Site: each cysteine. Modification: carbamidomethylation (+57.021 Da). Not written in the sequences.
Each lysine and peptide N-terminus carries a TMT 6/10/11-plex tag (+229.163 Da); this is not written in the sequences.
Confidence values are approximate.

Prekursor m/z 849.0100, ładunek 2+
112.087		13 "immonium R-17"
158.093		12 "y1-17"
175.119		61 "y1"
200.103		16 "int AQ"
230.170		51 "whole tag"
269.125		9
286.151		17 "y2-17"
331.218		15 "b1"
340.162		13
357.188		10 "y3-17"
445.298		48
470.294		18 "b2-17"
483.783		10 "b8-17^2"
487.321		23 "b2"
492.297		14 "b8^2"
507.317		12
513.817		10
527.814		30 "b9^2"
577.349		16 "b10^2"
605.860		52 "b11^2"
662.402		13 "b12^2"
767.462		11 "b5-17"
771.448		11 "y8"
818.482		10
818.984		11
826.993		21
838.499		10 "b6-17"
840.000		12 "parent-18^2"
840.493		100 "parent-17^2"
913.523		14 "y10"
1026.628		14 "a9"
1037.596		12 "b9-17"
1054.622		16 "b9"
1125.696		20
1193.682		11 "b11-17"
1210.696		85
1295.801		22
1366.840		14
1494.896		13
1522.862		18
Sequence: TRPTVAAGAVGLAQR
Confidence: very high, 99%
Next best: none close
Modified residues: only the fixed ones; Monoisotopic mass: 1695.9947 Da; Error: +6.3 ppm; Bonds covered: 10 of 14; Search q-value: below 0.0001; From protein: Medium-chain specific acyl-CoA dehydrogenase, mitochondrial (Acadm, P45952); Protein's organism: Mus musculus

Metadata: Sample: Mus musculus. Sample details: material: skeletal muscle. Digestion protease: trypsin. Acquisition instrument: Q Exactive HF.